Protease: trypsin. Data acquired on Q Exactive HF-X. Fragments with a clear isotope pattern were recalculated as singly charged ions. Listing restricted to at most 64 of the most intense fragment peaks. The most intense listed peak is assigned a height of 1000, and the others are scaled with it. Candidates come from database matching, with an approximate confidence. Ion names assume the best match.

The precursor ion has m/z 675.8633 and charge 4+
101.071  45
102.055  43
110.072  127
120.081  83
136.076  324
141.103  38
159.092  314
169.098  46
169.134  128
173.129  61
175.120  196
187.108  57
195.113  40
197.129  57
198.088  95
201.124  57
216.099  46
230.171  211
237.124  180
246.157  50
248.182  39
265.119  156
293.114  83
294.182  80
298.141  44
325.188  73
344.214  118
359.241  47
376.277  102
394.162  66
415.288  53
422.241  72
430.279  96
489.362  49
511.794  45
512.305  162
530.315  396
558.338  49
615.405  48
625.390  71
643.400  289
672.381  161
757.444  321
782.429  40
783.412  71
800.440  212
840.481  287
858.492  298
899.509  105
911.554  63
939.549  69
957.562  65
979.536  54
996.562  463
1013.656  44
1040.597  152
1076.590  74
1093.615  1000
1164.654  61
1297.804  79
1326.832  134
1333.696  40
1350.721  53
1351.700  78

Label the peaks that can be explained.
mz,ion
175.120,y(1)
246.157,y(2)
359.241,y(3)
430.279,y(4)
558.338,y(5)
672.381,y(6)
800.440,y(7)
899.509,y(8)
996.562,y(9)
1093.615,y(10)
1164.654,y(11)
344.214,b(1)
530.315,b(3)
643.400,b(4)
757.444,b(5)
858.492,b(6)
957.562,b(7)
1350.721,b(10)
783.412,y(7)-NH3
979.536,y(9)-NH3
1076.590,y(10)-NH3
512.305,b(3)-H2O
625.390,b(4)-H2O
840.481,b(6)-H2O
939.549,b(7)-H2O
1040.597,b(8)-H2O
1333.696,b(10)-NH3
415.288,a(2)
615.405,a(4)
141.103,AP-CO internal
169.098,AP internal
169.134,PV-CO internal
173.129,SI-CO internal
187.108,VS internal
195.113,PP internal
197.129,PV internal
198.088,NT-H2O internal
201.124,SI internal
216.099,NT internal
237.124,TY-CO internal
265.119,TY internal
293.114,YE internal
294.182,PPV internal
325.188,PVQ internal
394.162,TYE internal
422.241,PPVQ internal
101.071,Q immonium
102.055,E immonium
136.076,Y immonium
159.092,W immonium
230.171,intact tag

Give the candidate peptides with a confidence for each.
* (tmt)-NVSINTVTYEWAPPVQNQALAR	99%

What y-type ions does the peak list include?
y1, y2, y3, y4, y5, y6, y7, y8, y9, y10 and y11.